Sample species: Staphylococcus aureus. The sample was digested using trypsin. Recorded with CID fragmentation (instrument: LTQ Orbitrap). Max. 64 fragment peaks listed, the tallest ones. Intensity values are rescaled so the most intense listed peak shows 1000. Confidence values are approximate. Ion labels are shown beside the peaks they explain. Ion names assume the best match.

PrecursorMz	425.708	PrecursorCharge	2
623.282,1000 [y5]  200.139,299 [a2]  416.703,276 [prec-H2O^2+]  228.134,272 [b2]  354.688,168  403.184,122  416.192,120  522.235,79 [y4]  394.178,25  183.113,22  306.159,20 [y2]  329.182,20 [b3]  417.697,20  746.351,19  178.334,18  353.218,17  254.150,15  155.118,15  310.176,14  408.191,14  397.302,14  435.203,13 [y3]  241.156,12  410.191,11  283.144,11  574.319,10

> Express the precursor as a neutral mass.
That works out to 849.401 Da: (m/z − 1.00728) × 2.

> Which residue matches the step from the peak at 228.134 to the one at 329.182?
Subtraction gives 101.048, which matches the residue mass of threonine (T) (101.048).

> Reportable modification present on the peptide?
No, there is none to report.

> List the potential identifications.
NITSEMR, 0.99

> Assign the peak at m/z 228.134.
m/z 228.134 is identified as b2, representing the first 2 residues (NI), charge 1+.

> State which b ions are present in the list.
b2 and b3.

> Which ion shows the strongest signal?
At m/z 623.282 the ion is y5, which denotes the last 5 residues (TSEMR), charge 1+.